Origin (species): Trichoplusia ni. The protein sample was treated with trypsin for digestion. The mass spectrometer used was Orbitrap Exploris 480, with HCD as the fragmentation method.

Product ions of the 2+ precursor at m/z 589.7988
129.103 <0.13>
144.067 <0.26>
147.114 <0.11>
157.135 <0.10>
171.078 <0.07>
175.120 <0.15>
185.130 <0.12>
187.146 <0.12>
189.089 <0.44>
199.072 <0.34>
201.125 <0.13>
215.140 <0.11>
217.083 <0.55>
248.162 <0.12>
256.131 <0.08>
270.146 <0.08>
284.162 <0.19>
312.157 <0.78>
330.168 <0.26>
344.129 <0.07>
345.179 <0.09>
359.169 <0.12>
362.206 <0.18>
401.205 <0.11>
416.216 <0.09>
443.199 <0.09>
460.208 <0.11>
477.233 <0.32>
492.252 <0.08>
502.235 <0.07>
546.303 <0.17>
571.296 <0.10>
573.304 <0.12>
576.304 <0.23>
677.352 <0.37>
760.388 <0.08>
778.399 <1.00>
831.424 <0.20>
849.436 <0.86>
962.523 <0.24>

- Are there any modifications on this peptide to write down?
  No, there is none to report.

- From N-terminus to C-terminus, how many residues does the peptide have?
  11 amino acid residues.

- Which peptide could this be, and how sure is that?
  DTLATTVDNTK
Confidence: 99%

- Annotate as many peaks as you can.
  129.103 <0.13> [y1-H2O+]
144.067 <0.26> [none]
147.114 <0.11> [y1+]
157.135 <0.10> [int. LA-CO]
171.078 <0.07> [none]
175.120 <0.15> [none]
185.130 <0.12> [int. LA]
187.146 <0.12> [int. TL-CO]
189.089 <0.44> [a2+]
199.072 <0.34> [b2-H2O+]
201.125 <0.13> [int. TV]
215.140 <0.11> [int. TL]
217.083 <0.55> [b2+]
248.162 <0.12> [y2+]
256.131 <0.08> [none]
270.146 <0.08> [none]
284.162 <0.19> [none]
312.157 <0.78> [b3-H2O+]
330.168 <0.26> [b3+]
344.129 <0.07> [none]
345.179 <0.09> [y3-NH3+]
359.169 <0.12> [none]
362.206 <0.18> [y3+]
401.205 <0.11> [b4+]
416.216 <0.09> [y8-H2O++]
443.199 <0.09> [none]
460.208 <0.11> [y4-NH3+]
477.233 <0.32> [y4+]
492.252 <0.08> [none]
502.235 <0.07> [none]
546.303 <0.17> [none]
571.296 <0.10> [none]
573.304 <0.12> [none]
576.304 <0.23> [y5+]
677.352 <0.37> [y6+]
760.388 <0.08> [y7-H2O+]
778.399 <1.00> [y7+]
831.424 <0.20> [y8-H2O+]
849.436 <0.86> [y8+]
962.523 <0.24> [y9+]